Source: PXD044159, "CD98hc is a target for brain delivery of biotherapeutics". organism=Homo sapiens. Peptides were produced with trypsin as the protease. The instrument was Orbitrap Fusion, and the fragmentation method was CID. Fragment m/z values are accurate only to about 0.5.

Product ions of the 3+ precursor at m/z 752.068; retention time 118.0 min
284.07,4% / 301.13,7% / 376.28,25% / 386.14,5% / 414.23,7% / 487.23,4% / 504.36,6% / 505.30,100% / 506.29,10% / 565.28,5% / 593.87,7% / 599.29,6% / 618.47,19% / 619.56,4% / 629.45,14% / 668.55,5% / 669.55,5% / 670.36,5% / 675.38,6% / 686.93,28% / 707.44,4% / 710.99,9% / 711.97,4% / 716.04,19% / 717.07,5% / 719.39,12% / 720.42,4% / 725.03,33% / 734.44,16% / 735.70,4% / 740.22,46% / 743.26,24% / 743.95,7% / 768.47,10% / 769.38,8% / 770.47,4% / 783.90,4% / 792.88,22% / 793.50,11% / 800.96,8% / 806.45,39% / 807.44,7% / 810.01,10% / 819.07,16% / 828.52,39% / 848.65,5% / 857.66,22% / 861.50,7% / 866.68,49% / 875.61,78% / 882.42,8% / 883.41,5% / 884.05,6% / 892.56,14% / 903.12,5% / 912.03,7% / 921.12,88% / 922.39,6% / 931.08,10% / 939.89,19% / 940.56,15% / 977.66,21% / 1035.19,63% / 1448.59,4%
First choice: GQDLGQAVLDAGHSVSTLEK[TMT6plex], 0.99
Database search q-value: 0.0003 | Source protein: Laminin subunit alpha-5 (LAMA5, O15230) | Species: Homo sapiens | Measured neutral mass: 2253.182 Da | Order not fixed by the main ion series: G1-Q2, H13-S14
Peak identities: 505.30 (y2), 921.12 (y16^2), 875.61 (b18^2), 1035.19 (y18^2), 866.68 (b18-H2O^2), 806.45 (y5), 828.52 (y14^2), 725.03 (b15^2), 686.93 (y11^2), 376.28 (y1), 743.26 (y12^2), 792.88 (y13^2), 977.66 (y17^2), 716.04 (b15-H2O^2), 618.47 (y3), 939.89 (b19^2), 734.44 (y12-H2O^2), 819.07 (b17^2), 629.45 (y10^2), 892.56 (y15^2), 719.39 (y4), 768.47 (b16^2), 506.29 (y2 iso1), 810.01 (b17-H2O^2), 931.08 (b19-H2O^2), 769.38 (b8), 882.42 (b9), 912.03 (y16-H2O^2), 807.44 (y5 iso1), 593.87 (y9^2), 301.13 (b3), 414.23 (b4), 599.29 (b6), 675.38 (b14^2), 670.36 (b7), 565.28 (y8^2), 883.41 (b9 iso1), 720.42 (y4 iso1), 487.23 (y2-H2O), 770.47 (b8 iso1), 783.90 (y13-H2O^2), 1448.59 (b15), 619.56 (y3 iso1), 284.07 (b3-NH3)